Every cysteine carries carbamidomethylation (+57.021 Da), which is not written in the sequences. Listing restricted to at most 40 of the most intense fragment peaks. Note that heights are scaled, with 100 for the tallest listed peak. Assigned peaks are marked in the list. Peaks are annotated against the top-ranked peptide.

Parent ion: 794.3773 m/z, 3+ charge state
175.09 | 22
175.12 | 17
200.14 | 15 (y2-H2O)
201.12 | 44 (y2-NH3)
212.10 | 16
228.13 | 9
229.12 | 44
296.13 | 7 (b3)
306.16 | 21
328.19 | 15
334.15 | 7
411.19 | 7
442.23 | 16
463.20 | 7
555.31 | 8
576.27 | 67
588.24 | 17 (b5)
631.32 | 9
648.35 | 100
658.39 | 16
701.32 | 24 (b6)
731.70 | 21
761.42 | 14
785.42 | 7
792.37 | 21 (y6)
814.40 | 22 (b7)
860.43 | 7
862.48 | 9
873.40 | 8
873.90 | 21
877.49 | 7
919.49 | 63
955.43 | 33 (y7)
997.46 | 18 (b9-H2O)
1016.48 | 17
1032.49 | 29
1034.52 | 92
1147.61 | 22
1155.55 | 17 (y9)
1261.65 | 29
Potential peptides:
1) GTHYELLSNPNSLYCDLWAK (90%)
Molecular formula: C107H157N27O33S
Error: -2.4 ppm
Explained intensity: 23%
Bonds covered: 7 of 19
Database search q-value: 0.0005
Neutral mass: 2380.110 Da
Order not fixed by the main ion series: G1-H3, Y4-E5, S8-N11, S12-L13, C15-K20

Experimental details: This one is from Mytilus edulis. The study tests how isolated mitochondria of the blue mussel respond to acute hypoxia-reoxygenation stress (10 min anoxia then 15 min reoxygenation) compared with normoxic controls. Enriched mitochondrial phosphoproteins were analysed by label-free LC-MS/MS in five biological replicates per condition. Recorded for this sample: material: digestive gland mitochondria; extract: phosphoprotein enrichment; treatment: normoxic control. Enzymatic digestion was performed using trypsin. Spectra were acquired on Q Exactive.